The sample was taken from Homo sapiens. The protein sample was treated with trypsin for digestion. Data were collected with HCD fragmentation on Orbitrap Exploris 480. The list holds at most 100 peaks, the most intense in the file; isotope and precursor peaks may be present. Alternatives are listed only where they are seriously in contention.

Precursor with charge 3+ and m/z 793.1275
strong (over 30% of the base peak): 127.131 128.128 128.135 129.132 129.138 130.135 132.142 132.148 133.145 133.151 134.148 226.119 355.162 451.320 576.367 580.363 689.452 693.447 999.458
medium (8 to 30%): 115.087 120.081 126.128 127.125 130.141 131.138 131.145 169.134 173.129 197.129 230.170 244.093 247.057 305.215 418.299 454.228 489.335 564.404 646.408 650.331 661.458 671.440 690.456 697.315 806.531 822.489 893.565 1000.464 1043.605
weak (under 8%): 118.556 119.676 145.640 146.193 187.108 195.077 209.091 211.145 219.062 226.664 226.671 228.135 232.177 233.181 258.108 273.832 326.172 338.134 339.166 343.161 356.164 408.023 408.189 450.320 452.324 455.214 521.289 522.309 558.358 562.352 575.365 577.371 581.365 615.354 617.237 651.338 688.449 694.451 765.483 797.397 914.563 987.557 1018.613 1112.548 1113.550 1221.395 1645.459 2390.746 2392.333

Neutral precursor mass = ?
Taking the proton mass 1.00728 off the m/z and then multiplying by 3 gives 2376.361 Da.

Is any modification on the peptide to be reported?
Yes. Reportable: a TMTpro tag on the N-terminus and a TMTpro tag on K16.

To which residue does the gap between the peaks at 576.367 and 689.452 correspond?
Peak-to-peak difference 113.085; matches leucine or isoleucine (L/I), residue mass 113.084.

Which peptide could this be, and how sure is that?
[TMTpro]-IASLPQEVQDVSLLEK[TMTpro] (prob. 0.99)

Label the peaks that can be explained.
126.13 reporter ion | 127.13 reporter ion | 127.13 reporter ion | 128.13 reporter ion | 128.14 reporter ion | 129.13 reporter ion | 129.14 reporter ion | 130.14 reporter ion | 130.14 reporter ion | 131.14 reporter ion | 131.15 reporter ion | 132.14 reporter ion | 132.15 reporter ion | 133.15 reporter ion | 133.15 reporter ion | 134.15 reporter ion | 187.11 int VS | 211.15 int LP | 226.12 int PQ | 228.14 int VQ | 244.09 int QD | 258.11 int QE | 305.22 tag ion | 343.16 int VQD | 355.16 int PQE | 356.16 int PQE M+1 | 418.30 b1 | 451.32 y1 | 452.32 y1 M+1 | 454.23 int PQEV | 489.34 b2 | 558.36 b3-H2O | 562.35 y2-H2O | 576.37 b3 | 577.37 b3 M+1 | 580.36 y2 | 581.37 y2 M+1 | 661.46 a4 | 671.44 b4-H2O | 689.45 b4 | 690.46 b4 M+1 | 693.45 y3 | 694.45 y3 M+1 | 697.32 int PQEVQD | 806.53 y4 | 893.57 y5 | 914.56 b6 | 1043.61 b7